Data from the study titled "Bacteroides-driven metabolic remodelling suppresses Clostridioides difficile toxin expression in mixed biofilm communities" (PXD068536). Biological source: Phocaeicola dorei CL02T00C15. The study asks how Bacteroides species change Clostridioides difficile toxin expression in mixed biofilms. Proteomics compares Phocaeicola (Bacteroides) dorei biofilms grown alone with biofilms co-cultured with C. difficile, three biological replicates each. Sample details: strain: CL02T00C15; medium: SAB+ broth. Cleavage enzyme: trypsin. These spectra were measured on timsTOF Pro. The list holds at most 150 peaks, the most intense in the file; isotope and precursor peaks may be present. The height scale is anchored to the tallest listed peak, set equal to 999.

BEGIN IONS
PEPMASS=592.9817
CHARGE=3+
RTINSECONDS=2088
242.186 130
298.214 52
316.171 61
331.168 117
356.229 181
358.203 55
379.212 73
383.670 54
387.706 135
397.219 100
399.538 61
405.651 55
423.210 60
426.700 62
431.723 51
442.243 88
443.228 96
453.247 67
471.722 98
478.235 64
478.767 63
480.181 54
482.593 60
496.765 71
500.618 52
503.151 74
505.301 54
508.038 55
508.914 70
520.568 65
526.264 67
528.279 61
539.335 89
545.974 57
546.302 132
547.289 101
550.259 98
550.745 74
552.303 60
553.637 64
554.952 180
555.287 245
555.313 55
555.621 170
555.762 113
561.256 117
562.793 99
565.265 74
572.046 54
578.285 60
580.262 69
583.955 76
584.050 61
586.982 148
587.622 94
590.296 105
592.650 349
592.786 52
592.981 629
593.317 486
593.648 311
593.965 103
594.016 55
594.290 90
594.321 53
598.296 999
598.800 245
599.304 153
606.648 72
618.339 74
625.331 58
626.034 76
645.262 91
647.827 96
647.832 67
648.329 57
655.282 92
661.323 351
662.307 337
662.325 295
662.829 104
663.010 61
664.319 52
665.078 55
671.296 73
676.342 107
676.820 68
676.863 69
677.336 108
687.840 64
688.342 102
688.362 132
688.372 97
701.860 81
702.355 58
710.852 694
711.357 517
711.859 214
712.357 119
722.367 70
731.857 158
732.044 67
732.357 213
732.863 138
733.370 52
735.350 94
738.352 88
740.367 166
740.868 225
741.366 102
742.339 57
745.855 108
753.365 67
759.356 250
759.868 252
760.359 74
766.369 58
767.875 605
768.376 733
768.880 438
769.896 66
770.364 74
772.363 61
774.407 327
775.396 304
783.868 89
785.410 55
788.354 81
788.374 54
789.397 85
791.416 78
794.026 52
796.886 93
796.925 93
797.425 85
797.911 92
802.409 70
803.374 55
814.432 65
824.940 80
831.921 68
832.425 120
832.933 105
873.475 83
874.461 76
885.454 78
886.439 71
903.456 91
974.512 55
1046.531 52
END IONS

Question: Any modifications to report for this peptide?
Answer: The answer is no.

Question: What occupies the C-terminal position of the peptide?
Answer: K, that is, lysine.

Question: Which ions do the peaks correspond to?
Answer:
* 539.335 = y5
* 791.416 = y7
* 598.296 = y11++
* 647.832 = y12++
* 740.367 = y14++
* 796.925 = y15++
* 832.425 = y16++
* 555.287 = y16+++
* 298.214 = b3
* 676.342 = b13++
* 387.706 = y7-NH3++
* 731.857 = y14-NH3++
* 586.982 = precursor-H2O+++
* 592.981 = precursor+++
* 555.621 = y16+++ isotope
* 593.317 = precursor+++ isotope
* 593.648 = precursor+++ 2nd isotope
* 598.800 = y11++ isotope
* 599.304 = y11++ 2nd isotope
* 648.329 = y12++ isotope
* 732.357 = y14-NH3++ isotope
* 732.863 = y14-NH3++ 2nd isotope
* 733.370 = y14-NH3++ 3rd isotope
* 740.868 = y14++ isotope
* 741.366 = y14++ 2nd isotope
* 797.425 = y15++ isotope
* 832.933 = y16++ isotope

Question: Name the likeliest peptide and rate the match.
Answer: IAIQGVPGSYHDIAAHK
Assignment confidence: almost certain, 99%